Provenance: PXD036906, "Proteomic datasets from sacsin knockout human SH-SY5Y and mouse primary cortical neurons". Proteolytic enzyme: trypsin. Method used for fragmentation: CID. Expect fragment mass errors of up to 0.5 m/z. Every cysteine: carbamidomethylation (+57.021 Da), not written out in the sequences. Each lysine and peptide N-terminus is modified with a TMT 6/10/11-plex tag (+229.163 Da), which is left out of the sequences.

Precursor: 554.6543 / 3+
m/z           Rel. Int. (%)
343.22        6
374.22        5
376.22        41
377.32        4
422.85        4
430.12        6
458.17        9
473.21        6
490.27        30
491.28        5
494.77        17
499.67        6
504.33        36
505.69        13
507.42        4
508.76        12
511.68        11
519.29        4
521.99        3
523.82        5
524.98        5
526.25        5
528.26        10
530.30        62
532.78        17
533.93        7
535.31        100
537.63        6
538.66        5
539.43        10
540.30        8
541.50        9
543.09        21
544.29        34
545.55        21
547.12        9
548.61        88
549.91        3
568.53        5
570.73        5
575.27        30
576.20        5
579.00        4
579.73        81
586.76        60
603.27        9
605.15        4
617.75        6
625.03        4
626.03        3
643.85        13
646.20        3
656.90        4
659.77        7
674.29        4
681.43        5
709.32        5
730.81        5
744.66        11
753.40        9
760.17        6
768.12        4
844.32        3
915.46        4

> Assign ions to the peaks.
mz,ion
376.22,y1
504.33,y2
575.27,y3
494.77,y8++
674.29,b4
844.32,b6
915.46,b7
458.17,b7++
508.76,b8++
544.29,b9++
579.73,b10++
643.85,b11++
535.31,b9-H2O++
548.61,precursor-H2O+++
377.32,y1 isotope
576.20,y3 isotope

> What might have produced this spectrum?
DSLEGLATAAQK
Chance of being right: 0.99
Other possibilities: none